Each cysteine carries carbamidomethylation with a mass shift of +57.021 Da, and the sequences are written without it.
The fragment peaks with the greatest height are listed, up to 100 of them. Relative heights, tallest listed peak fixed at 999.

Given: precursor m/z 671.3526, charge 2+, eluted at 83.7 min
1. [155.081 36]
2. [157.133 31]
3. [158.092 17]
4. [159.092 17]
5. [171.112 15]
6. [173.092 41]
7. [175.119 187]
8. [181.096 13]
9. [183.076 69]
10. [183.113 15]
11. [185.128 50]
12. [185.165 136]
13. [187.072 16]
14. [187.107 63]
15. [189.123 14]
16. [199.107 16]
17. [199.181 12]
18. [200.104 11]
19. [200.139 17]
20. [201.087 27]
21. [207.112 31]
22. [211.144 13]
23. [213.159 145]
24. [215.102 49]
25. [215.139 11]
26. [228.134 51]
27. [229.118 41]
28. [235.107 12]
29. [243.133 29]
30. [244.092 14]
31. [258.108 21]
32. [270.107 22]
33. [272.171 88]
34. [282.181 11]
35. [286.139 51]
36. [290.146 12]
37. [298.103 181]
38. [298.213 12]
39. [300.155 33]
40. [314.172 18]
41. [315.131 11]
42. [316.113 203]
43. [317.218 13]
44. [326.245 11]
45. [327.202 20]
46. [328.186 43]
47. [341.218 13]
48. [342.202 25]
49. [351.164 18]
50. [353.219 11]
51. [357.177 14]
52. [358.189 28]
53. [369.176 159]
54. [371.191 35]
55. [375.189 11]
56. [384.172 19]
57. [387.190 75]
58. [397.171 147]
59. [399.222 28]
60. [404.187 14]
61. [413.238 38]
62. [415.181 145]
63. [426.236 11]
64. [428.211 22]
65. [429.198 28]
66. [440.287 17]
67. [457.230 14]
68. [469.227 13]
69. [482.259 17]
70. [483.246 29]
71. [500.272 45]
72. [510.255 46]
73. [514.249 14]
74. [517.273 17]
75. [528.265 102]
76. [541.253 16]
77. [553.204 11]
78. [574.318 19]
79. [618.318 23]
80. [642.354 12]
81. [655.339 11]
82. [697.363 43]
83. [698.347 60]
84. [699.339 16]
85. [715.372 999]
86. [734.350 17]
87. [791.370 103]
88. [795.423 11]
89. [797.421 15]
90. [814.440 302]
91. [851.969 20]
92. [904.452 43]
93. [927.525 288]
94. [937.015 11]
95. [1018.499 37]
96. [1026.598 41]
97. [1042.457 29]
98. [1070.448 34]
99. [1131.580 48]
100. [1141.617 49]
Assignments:
y6+ 715.372
y7+ 814.440
y8+ 927.525
b3+ 316.113
y1+ 175.119
b3-H2O+ 298.103
b4-H2O+ 397.171
int. VL 213.159
b4+ 415.181
int. VL-CO 185.165
b5+ 528.265
b2-H2O+ 183.076
int. DV-CO 187.107
y6-NH3+ 698.347
int. LN 228.134
int. ADV 286.139
int. DV 215.102
y10+ 1141.617
b5-H2O+ 510.255
a5+ 500.272
int. DVL 328.186
y6-H2O+ 697.363
a2+ 173.092
y9+ 1026.598
int. ADVL 399.222
y6++ 358.189
b2+ 201.087
y5+ 618.318
y4+ 517.273
int. LN-CO 200.139
y1-NH3+ 158.092
int. PT 199.107
int. AD 187.072
int. PT-CO 171.112
y7-NH3+ 797.421
y3+ 404.187
int. PT-H2O 181.096
y2+ 290.146
int. PTLN 426.236
int. TL 215.139
Proposed peptides:
1) EADVLVPTLNDR | 0.99
Modifications: none
Elemental formula: C57H96N16O21
Theoretical neutral mass: 1340.6936 Da
Explained intensity: 70%
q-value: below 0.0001
Protein: D-isomer specific 2-hydroxyacid dehydrogenase family protein (SPO0632, Q5LVR8)
Residues: 48-59
Taxon: Ruegeria pomeroyi
Precursor neutral mass: 1340.691 Da
Order not shown by the fragments: E1-A2

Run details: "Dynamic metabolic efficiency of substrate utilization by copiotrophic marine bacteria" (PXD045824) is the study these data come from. The study's record names Alteromonas macleodii and Ruegeria pomeroyi DSS-3. Sample conditions: strain: DSS-3; material: cells; medium: acetate. Digest: trypsin. The instrument was Orbitrap Fusion.